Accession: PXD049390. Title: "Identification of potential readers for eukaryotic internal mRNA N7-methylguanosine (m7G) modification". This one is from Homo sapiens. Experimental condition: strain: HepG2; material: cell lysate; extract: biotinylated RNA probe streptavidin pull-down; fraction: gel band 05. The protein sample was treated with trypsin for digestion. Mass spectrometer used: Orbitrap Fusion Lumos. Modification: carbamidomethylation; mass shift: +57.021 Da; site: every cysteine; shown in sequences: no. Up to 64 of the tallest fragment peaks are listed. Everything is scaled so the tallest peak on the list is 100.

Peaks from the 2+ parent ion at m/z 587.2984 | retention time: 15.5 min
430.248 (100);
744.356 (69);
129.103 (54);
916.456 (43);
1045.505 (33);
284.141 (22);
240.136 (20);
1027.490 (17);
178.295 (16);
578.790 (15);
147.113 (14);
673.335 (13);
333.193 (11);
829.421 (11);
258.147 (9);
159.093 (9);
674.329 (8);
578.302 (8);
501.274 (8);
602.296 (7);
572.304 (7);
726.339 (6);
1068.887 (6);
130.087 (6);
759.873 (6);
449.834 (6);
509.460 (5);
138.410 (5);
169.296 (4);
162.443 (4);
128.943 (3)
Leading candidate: KESGVAGDPWK (confident)
Modified residues: none
Formula: C52H80N14O17
Calculated monoisotopic mass: 1172.5826 Da
Share of listed intensity explained: 89%
From protein: Lysine-rich nucleolar protein 1 (KNOP1, Q1ED39)
Neutral mass: 1172.582 Da
Residues the ladder does not order: G4-V5, G7-D8
Peak identities: 147.113 is y1, 333.193 is y2, 430.248 is y3, 602.296 is y5, 673.335 is y6, 829.421 is y8, 916.456 is y9, 1045.505 is y10, 258.147 is b2, 501.274 is b5, 572.304 is b6, 744.356 is b8, 1027.490 is b10, 129.103 is y1-H2O, 130.087 is y1-NH3, 240.136 is b2-H2O, 726.339 is b8-H2O, 578.302 is parent-H2O 2+, 578.790 is parent-NH3 2+, 284.141 is internal PW, 159.093 is imm W